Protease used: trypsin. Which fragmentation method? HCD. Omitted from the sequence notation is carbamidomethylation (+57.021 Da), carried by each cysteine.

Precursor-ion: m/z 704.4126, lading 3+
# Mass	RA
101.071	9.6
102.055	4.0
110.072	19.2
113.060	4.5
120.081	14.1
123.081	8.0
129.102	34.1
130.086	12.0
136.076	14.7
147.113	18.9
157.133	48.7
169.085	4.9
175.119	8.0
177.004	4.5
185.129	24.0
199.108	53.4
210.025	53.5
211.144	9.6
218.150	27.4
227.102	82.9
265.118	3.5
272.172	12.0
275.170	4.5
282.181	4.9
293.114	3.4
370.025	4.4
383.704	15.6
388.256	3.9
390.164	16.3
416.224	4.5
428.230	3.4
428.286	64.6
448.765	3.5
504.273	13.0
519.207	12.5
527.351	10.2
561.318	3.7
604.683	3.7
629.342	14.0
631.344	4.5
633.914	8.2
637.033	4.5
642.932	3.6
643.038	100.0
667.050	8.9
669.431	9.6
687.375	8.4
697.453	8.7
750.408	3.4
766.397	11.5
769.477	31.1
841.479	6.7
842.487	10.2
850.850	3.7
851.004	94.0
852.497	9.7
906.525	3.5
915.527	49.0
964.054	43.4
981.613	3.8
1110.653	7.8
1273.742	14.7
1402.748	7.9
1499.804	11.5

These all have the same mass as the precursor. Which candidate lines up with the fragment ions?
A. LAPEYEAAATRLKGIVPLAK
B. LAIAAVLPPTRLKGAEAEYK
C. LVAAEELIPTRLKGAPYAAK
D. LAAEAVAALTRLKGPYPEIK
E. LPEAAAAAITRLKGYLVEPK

Chosen: A (LAPEYEAAATRLKGIVPLAK).

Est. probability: 99%
Labelled peaks: 102.06 (imm E), 129.10 (y1-18), 130.09 (y1-17), 136.08 (imm Y), 147.11 (y1), 157.13 (a2), 185.13 (b2), 199.11 (PE-28 internal), 211.14 (PL internal), 218.15 (y2), 227.10 (PE internal), 265.12 (EY-28 internal), 282.18 (b3), 293.11 (EY internal), 390.16 (PEY internal), 428.29 (y4), 519.21 (PEYE internal), 527.35 (y5), 633.91 (y12(2+)), 643.04 (y18(3+)), 669.43 (y13(2+)), 697.45 (y7), 769.48 (y15(2+)), 851.00 (y16(2+)), 906.53 (y17-18(2+)), 915.53 (y17(2+)), 964.05 (y18(2+))